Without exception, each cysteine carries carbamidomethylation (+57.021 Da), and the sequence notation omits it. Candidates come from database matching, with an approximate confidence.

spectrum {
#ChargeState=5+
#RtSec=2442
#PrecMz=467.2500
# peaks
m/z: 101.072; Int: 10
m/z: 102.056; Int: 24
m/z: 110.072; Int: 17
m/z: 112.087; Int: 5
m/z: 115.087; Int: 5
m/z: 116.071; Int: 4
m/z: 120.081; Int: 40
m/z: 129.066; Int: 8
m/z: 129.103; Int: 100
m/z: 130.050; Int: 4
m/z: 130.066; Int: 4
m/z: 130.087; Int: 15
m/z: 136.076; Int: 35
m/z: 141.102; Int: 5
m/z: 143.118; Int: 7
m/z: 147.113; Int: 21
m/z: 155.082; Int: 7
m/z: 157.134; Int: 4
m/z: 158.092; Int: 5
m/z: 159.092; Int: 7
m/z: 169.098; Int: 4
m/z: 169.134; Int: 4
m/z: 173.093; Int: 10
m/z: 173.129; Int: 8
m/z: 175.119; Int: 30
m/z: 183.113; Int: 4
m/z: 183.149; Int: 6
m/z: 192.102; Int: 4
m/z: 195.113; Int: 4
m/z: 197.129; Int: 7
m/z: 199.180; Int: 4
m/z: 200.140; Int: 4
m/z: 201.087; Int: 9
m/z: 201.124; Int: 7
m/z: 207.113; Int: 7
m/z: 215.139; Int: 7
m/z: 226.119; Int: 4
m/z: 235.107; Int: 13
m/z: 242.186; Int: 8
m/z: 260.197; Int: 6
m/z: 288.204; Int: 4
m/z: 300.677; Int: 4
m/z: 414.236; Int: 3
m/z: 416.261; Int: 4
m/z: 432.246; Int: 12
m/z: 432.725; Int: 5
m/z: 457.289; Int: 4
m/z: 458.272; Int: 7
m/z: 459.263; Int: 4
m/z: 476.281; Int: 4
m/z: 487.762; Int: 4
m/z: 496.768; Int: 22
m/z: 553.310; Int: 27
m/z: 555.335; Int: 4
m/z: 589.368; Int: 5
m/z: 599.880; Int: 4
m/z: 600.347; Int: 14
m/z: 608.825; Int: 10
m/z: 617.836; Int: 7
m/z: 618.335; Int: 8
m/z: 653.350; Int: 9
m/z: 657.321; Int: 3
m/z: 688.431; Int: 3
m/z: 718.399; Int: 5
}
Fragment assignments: Q immonium 101.072, E immonium 102.056, R-NH3 immonium 112.087, Y immonium 136.076, y1-NH3 158.092, y1 175.119, b2 242.186, b7++ 414.236, y3 416.261, y6++ 432.246, y7-H2O++ 487.762, y7++ 496.768, y8++ 553.310, y4-NH3 555.335, y9-H2O++ 608.825, y9++ 617.836, y9++ isotope 618.335, y10++ 653.350, y5-NH3 718.399
Best match: LKQAKEEAQ[Deamidated]AEIEQYRLQR
Confidence: 0.70
Next best: LKQ[Deamidated]AKEEAQAEIEQYRLQR (prob. 0.15); LKQAKEEAQAEIEQYRLQR as its M+1 isotope (prob. 0.10)
From protein: V-type proton ATPase subunit G 1 (ATP6V1G1, O75348)
Location: 33-51
Neutral mass: 2331.214 Da

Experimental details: The sample is from Homo sapiens. Digested with trypsin. Fragmented by HCD.